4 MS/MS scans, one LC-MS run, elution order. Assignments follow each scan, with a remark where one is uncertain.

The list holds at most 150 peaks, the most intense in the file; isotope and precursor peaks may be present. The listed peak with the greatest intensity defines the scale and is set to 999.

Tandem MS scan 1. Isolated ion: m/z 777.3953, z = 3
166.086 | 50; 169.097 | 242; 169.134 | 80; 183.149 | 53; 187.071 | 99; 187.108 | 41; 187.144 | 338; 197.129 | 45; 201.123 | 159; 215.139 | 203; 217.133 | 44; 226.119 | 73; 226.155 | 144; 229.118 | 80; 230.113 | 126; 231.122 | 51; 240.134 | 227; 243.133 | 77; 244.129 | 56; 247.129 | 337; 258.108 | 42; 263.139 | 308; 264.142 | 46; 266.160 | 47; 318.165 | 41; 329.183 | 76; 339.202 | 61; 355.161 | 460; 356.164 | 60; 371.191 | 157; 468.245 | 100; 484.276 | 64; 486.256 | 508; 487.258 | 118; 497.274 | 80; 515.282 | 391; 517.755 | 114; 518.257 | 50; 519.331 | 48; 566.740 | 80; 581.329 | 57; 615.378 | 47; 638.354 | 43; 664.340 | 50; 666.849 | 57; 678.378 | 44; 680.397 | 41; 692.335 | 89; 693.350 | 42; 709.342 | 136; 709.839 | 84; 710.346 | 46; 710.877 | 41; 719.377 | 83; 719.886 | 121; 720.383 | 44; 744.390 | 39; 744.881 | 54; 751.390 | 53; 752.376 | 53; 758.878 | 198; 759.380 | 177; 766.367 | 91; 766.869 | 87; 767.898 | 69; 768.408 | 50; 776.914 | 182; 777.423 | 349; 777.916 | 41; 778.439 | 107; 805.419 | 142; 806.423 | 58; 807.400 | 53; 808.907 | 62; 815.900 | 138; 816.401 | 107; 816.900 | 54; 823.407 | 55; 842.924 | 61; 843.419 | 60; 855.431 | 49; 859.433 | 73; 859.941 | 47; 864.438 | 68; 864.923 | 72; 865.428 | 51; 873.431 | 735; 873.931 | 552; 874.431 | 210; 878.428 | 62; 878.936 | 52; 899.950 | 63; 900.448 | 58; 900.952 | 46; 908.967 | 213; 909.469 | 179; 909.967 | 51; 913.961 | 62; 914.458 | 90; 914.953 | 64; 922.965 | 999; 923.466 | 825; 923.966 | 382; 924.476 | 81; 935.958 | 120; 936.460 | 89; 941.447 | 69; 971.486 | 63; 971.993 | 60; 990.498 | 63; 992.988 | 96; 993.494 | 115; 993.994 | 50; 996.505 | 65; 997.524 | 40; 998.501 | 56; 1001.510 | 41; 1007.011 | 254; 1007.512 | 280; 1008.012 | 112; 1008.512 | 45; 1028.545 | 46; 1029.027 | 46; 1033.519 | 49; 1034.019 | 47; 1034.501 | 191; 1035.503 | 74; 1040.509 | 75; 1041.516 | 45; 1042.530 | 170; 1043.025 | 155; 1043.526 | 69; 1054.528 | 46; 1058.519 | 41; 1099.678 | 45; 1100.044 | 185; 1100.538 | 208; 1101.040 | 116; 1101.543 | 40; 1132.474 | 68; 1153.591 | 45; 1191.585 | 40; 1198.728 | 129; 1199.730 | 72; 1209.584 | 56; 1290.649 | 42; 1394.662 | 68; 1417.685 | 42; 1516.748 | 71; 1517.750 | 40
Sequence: TLNPEHLGQGGVQREEVPAADL [confident]
Precursor error: -0.9 ppm; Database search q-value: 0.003; Taxon: Bos taurus
Peak identities: y2 = 247.129, y3 = 318.165, y5 = 486.256, y19²⁺ = 1001.510, y20²⁺ = 1058.519, b2 = 215.139, b3 = 329.183, b6 = 692.335, b7 = 805.419, b9 = 990.498, b14²⁺ = 744.390, b15²⁺ = 808.907, b16²⁺ = 873.431, b17²⁺ = 922.965, b18²⁺ = 971.486, b19²⁺ = 1007.011, b20²⁺ = 1042.530, b21²⁺ = 1100.044, y2-H2O = 229.118, y4-H2O = 371.191, y5-H2O = 468.245, y19-NH3²⁺ = 992.988, b2-H2O = 197.129, b16-NH3²⁺ = 864.923, b17-H2O²⁺ = 913.961, b17-NH3²⁺ = 914.458, b19-NH3²⁺ = 998.501, b20-H2O²⁺ = 1033.519, a2 = 187.144, a6 = 664.340, a7 = 777.423, PA internal = 169.097, AD internal = 187.071, PAA internal = 240.134, AAD internal = 258.108, VPAA internal = 339.202, PAAD internal = 355.161, PAAD internal 13C = 356.164, y5 13C = 487.258, b7 13C = 806.423, b16-NH3²⁺ 13C = 865.428, b16²⁺ 13C = 873.931, b16²⁺ 13C2 = 874.431, b17-NH3²⁺ 13C = 914.953, b17²⁺ 13C = 923.466, b17²⁺ 13C2 = 923.966, b17²⁺ 13C3 = 924.476, b18²⁺ 13C = 971.993, y19-NH3²⁺ 13C = 993.494, y19-NH3²⁺ 13C2 = 993.994, b19²⁺ 13C = 1007.512, b19²⁺ 13C2 = 1008.012, b19²⁺ 13C3 = 1008.512, b20-H2O²⁺ 13C = 1034.019, b20²⁺ 13C = 1043.025, b20²⁺ 13C2 = 1043.526, b21²⁺ 13C = 1100.538, b21²⁺ 13C2 = 1101.040, b21²⁺ 13C3 = 1101.543

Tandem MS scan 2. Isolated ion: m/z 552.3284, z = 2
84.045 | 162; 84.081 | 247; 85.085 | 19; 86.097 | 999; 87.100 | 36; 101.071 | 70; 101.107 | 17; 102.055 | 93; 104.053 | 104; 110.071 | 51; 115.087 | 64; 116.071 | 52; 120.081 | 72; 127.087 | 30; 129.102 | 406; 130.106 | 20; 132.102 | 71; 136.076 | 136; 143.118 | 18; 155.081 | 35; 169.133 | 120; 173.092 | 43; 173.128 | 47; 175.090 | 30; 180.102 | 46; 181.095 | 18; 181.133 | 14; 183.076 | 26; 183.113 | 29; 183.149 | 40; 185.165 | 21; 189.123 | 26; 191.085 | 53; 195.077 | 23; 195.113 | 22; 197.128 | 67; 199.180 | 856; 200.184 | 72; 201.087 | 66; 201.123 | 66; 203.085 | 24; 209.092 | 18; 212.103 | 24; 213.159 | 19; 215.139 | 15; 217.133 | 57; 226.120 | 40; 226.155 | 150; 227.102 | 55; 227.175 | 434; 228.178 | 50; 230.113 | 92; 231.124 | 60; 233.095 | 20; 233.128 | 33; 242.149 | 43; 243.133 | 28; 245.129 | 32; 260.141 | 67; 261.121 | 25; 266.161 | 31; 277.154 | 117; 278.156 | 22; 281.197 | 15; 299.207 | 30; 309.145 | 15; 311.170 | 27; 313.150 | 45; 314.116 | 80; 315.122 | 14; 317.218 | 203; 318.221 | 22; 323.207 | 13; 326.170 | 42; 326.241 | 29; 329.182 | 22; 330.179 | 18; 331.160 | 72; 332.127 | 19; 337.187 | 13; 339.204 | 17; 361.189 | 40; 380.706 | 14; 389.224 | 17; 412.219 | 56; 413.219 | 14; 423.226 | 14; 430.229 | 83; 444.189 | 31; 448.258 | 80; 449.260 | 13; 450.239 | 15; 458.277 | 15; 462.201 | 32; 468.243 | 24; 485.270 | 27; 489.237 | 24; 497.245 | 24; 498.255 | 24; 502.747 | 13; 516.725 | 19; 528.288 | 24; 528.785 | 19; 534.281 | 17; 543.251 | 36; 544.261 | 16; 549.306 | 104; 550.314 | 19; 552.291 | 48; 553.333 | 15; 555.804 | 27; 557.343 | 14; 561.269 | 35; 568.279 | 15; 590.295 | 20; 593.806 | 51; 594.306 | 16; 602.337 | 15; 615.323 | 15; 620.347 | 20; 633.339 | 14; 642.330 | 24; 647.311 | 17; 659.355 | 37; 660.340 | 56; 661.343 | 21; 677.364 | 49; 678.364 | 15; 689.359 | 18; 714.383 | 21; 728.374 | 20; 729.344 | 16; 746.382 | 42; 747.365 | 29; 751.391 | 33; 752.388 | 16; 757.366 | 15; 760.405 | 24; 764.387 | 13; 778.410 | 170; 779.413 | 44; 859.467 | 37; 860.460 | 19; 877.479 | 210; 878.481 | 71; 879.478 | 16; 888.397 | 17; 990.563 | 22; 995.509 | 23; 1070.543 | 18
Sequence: LIVTQTMKGL [tentative] or IIVTQTMKGL [tentative]
Peak identities (top candidate): y1 = 132.102, y2 = 189.123, y3 = 317.218, y4 = 448.258, y5 = 549.306, y6 = 677.364, y7 = 778.410, y8 = 877.479, y9 = 990.563, b2 = 227.175, b3 = 326.241, y3-H2O = 299.207, y6-H2O = 659.355, y6-NH3 = 660.340, y6-H2O²⁺ = 330.179, y7-H2O = 760.405, y7-H2O²⁺ = 380.706, y8-H2O = 859.467, y8-NH3 = 860.460, a2 = 199.180, VT-CO internal = 173.128, VT-H2O internal = 183.113, IV-CO internal = 185.165, VT internal = 201.123, TQ-H2O internal = 212.103, IV internal = 213.159, TQ internal = 230.113, TM internal = 233.095, MK internal = 260.141, VTQ-H2O internal = 311.170, TQT-H2O internal = 313.150, VTQ internal = 329.182, TQT internal = 331.160, TMK internal = 361.189, VTQT internal = 430.229, TQTM internal = 462.201, Imm-Q-NH3 = 84.045, Imm-K-NH3 = 84.081, Imm-L/I = 86.097, Imm-Q = 101.071, Imm-K = 101.107, Imm-M = 104.053, Imm-K-NH3 13C = 85.085, Imm-L/I 13C = 87.100, a2 13C = 200.184, b2 13C = 228.178, y3 13C = 318.221, y4 13C = 449.260, y5 13C = 550.314, y6-NH3 13C = 661.343, y6 13C = 678.364, y7 13C = 779.413, y8 13C = 878.481, y8 13C2 = 879.478

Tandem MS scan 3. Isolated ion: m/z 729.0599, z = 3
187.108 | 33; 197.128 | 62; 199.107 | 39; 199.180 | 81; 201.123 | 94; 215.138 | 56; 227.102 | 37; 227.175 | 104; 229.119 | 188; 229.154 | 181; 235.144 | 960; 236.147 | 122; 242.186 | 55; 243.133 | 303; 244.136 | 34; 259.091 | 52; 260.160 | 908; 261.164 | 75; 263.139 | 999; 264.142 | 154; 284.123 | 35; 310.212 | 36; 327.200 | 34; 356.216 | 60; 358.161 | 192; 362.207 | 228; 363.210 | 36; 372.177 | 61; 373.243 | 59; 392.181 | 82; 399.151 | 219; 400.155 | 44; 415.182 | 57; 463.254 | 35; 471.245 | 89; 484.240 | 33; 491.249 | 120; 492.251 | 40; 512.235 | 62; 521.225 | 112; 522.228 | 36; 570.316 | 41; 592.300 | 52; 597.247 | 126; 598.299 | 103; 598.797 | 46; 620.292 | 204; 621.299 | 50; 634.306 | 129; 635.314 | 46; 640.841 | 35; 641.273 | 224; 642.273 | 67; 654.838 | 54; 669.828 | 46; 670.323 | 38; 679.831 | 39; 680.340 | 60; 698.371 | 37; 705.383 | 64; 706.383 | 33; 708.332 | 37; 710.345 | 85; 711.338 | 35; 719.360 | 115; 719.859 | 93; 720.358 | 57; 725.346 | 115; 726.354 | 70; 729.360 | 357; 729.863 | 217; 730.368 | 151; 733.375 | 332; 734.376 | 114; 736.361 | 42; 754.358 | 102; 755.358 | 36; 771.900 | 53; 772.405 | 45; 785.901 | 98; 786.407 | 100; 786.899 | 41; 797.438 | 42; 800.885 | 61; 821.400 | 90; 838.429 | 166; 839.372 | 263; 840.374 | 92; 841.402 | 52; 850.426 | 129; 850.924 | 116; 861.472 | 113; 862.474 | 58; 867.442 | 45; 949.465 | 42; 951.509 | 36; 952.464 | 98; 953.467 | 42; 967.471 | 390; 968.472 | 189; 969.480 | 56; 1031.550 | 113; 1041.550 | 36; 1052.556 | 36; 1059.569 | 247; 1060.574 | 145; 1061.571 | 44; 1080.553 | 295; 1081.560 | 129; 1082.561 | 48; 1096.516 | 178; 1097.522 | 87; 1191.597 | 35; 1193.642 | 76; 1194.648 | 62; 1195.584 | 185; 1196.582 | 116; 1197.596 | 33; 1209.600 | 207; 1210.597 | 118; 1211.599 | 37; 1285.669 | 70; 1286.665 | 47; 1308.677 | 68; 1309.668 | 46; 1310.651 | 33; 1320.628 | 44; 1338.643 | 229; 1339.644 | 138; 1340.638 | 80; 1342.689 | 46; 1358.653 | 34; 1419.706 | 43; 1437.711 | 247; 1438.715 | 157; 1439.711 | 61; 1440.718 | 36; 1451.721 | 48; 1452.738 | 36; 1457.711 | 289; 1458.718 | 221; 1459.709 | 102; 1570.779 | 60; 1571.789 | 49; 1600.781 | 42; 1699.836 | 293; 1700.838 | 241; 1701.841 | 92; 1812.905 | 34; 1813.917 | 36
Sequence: VYVEELKPTPEGDLEILLQ [confident]
Precursor error: +0.6 ppm; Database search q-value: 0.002
Peak identities: y2 = 260.160, y3 = 373.243, b2 = 263.139, b3 = 362.207, b4 = 491.249, b5 = 620.292, b6 = 733.375, b7 = 861.472, b9 = 1059.569, b11 = 1285.669, b12 = 1342.689, b13 = 1457.711, b14²⁺ = 785.901, b15 = 1699.836, b15²⁺ = 850.426, b16 = 1812.905, y2-NH3 = 243.133, y3-NH3 = 356.216, b9-H2O = 1041.550, a2 = 235.144, a4 = 463.254, a5 = 592.300, a6 = 705.383, PT internal = 199.107, IL-CO internal = 199.180, VE-CO internal = 201.123, PE internal = 227.102, IL internal = 227.175, VE internal = 229.119, LK internal = 242.186, EE internal = 259.091, PEG internal = 284.123, KPT internal = 327.200, VEE internal = 358.161, EEL internal = 372.177, YVE internal = 392.181, PEGD internal = 399.151, EGDL internal = 415.182, VEEL internal = 471.245, PEGDL internal = 512.235, YVEE internal = 521.225, PTPEGD internal = 597.247, PEGDLE internal = 641.273, a2 13C = 236.147, y2-NH3 13C = 244.136, y2 13C = 261.164, b2 13C = 264.142, b3 13C = 363.210, PEGD internal 13C = 400.155, b4 13C = 492.251, YVEE internal 13C = 522.228, b5 13C = 621.299, PEGDLE internal 13C = 642.273, a6 13C = 706.383, b6 13C = 734.376, b14²⁺ 13C = 786.407, b15²⁺ 13C = 850.924, b7 13C = 862.474, b9 13C = 1060.574, b9 13C2 = 1061.571, b11 13C = 1286.665, b13 13C = 1458.718, b13 13C2 = 1459.709, b15 13C = 1700.838, b15 13C2 = 1701.841, b16 13C = 1813.917

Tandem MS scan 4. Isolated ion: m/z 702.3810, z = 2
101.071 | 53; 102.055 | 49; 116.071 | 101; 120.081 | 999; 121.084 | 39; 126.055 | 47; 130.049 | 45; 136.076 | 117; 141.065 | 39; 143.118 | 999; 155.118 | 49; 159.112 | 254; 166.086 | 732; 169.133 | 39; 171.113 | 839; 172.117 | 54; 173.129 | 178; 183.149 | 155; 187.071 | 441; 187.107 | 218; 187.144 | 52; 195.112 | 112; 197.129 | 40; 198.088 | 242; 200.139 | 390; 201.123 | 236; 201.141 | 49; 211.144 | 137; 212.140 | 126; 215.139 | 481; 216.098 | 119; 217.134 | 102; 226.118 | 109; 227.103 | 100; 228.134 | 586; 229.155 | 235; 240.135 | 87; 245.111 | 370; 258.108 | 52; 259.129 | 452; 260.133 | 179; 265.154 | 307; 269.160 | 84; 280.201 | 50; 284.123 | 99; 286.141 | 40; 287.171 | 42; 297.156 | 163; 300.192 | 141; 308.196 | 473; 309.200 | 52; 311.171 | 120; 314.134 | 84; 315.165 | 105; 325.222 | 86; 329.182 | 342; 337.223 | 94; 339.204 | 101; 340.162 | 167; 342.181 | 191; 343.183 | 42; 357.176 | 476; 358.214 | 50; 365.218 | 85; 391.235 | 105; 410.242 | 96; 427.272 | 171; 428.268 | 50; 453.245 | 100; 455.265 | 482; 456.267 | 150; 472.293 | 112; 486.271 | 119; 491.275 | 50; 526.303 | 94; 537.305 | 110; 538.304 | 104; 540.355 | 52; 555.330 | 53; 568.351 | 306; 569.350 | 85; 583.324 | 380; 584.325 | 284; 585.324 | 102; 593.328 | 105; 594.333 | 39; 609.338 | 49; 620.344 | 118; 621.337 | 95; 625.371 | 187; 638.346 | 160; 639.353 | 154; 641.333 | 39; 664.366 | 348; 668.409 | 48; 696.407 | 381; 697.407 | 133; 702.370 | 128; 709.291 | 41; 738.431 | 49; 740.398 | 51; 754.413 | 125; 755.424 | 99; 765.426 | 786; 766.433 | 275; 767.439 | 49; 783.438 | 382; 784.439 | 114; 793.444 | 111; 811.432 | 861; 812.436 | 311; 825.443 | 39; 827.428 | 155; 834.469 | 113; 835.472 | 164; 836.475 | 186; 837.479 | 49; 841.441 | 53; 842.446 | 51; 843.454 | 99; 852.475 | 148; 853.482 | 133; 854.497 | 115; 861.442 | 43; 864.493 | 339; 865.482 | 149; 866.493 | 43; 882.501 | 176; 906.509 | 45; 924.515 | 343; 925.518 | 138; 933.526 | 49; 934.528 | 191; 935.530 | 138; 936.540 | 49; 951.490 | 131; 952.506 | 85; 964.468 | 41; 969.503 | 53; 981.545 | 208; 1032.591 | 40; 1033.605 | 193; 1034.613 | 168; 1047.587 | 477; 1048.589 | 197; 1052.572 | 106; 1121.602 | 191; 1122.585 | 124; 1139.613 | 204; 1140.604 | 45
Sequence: AVGEPPLFLGASVF [confident]
Precursor error: -1.6 ppm; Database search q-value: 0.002; Taxon: Bos taurus
Peak identities: y1 = 166.086, y2 = 265.154, y6 = 593.328, y7 = 740.398, y10 = 1047.587, b2 = 171.113, b3 = 228.134, b4 = 357.176, b7 = 664.366, b8 = 811.432, b9 = 924.515, b10 = 981.545, b11 = 1052.572, b12 = 1139.613, y8-H2O = 835.472, b9-H2O = 906.509, b12-H2O = 1121.602, a2 = 143.118, a3 = 200.139, a4 = 329.182, a8 = 783.438, GAS-H2O internal = 198.088, GAS internal = 216.098, GEP internal = 284.123, VGE internal = 286.141, PPL internal = 308.196, GASV internal = 315.165, PLF internal = 358.214, PPLF internal = 455.265, PPLFL internal = 568.351, PPLFLG internal = 625.371, Imm-E = 102.055, Imm-F = 120.081, Imm-F 13C = 121.084, b2 13C = 172.117, a3 13C = 201.141, PPL internal 13C = 309.200, PPLF internal 13C = 456.267, PPLFL internal 13C = 569.350, y6 13C = 594.333, a8 13C = 784.439, b8 13C = 812.436, b9 13C = 925.518, y10 13C = 1048.589

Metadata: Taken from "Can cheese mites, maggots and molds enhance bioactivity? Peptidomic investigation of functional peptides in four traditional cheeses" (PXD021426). The study's record names Bos taurus and Ovis aries. The study profiles naturally occurring peptides in four traditional cheeses (two hard, two soft) to identify known bioactive sequences and compare proteolysis between the rind and the interior of each cheese. The rind and interior of each cheese were extracted separately in duplicate and analysed by peptidomics. Sample conditions: material: cheese; extract: water extract, Folch upper phase, C18 SPE peptides. The digest was prepared with trypsin. Analysis was carried out on Q Exactive.